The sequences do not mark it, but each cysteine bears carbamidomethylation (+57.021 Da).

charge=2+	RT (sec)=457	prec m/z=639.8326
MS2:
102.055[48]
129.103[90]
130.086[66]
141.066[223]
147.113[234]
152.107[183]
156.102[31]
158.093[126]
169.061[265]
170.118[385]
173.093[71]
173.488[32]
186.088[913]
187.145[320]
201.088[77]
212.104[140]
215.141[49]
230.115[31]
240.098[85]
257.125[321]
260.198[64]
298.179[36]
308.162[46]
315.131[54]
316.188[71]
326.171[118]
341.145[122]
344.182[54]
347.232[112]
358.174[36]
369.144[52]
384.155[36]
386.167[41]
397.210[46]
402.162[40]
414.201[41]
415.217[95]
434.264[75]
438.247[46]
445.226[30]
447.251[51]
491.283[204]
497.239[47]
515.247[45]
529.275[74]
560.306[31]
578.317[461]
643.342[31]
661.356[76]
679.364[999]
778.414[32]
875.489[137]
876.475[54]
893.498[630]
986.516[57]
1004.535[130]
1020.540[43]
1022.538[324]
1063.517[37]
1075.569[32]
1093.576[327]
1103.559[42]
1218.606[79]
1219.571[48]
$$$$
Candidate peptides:
1. ANAEK(+86.04)TSGSSIK, probability 0.90
Elemental formula: C52H91N15O22 | Theoretical neutral mass: 1277.6463 Da | Matched intensity: 75% | Protein's organism: Mus musculus | Order not fixed by the main ion series: A1-N2
Peak assignments:
147.113  y(1)
260.198  y(2)
347.232  y(3)
434.264  y(4)
491.283  y(5)
578.317  y(6)
679.364  y(7)
893.498  y(8)
447.251  y(8)++
1022.538  y(9)
1093.576  y(10)
186.088  b(2)
257.125  b(3)
386.167  b(4)
129.103  y(1)-H2O
130.086  y(1)-NH3
560.306  y(6)-H2O
661.356  y(7)-H2O
875.489  y(8)-H2O
876.475  y(8)-NH3
438.247  y(8)-H2O++
1004.535  y(9)-H2O
1075.569  y(10)-H2O
169.061  b(2)-NH3
240.098  b(3)-NH3
369.144  b(4)-NH3
414.201  b(8)-H2O++
158.093  a(2)
358.174  a(4)
173.093  internal AE-CO
201.088  internal AE
298.179  internal K(+86.04)T-H2O
315.131  internal NAE
316.188  internal K(+86.04)T
326.171  internal EK(+86.04)-H2O
344.182  internal EK(+86.04)
397.210  internal AEK(+86.04)-H2O
415.217  internal AEK(+86.04)
102.055  E immonium

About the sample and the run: The biological source of the sample is Mus musculus. The proteins had been digested by trypsin. Acquired on Q Exactive Plus with HCD.